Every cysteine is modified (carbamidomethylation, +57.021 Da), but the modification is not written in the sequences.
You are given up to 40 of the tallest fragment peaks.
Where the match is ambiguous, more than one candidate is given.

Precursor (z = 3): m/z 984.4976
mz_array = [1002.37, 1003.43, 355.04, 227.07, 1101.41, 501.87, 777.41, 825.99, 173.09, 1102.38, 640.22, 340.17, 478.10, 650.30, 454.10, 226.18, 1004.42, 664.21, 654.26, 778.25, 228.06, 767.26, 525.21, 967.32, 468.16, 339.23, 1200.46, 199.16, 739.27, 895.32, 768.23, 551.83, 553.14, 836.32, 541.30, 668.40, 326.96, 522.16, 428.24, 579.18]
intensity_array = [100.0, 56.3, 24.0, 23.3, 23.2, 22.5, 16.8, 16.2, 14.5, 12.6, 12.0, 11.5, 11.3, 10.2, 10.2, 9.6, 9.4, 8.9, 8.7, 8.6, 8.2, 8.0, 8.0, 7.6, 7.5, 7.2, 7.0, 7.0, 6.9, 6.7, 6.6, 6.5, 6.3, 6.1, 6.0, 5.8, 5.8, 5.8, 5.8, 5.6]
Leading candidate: SIPELGAWLQQSSPEQVVPQLWDESK
Match probability: 0.90
Not ruled out: -
Mods: none | Calculated mass: 2950.4713 Da | Bond coverage: 8 of 25 | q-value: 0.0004 | Protein: Dynein heavy chain, cytoplasmic (Dhc64C, P37276) | Residues: 3937-3962 | Species: Drosophila melanogaster | Neutral mass: 2950.471 Da | Order not shown by the fragments: S1-A7, W8-L9, Q10-Q16, P19-Q20, D23-K26
Explained peaks: 478.10 y4, 664.21 y5, 777.41 y6, 1002.37 y8, 501.87 y8(2+), 1101.41 y9, 1200.46 y10, 668.40 b7, 967.32 b9, 522.16 b5-18, 579.18 b6-18, 650.30 b7-18, 836.32 b8-18, 173.09 a2, 640.22 a7, 778.25 y6 isotope, 1003.43 y8 isotope, 1102.38 y9 isotope

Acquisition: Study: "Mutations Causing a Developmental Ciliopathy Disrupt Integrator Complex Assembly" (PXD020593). Organisms in this study: Drosophila melanogaster and Homo sapiens. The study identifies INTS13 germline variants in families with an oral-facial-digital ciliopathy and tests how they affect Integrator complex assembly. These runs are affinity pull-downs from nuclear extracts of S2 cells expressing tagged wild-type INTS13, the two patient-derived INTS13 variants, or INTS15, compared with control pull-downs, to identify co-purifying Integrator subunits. The digest was prepared with trypsin. Acquisition was done on Orbitrap Fusion. The fragment scans are low resolution (about ±0.5 m/z).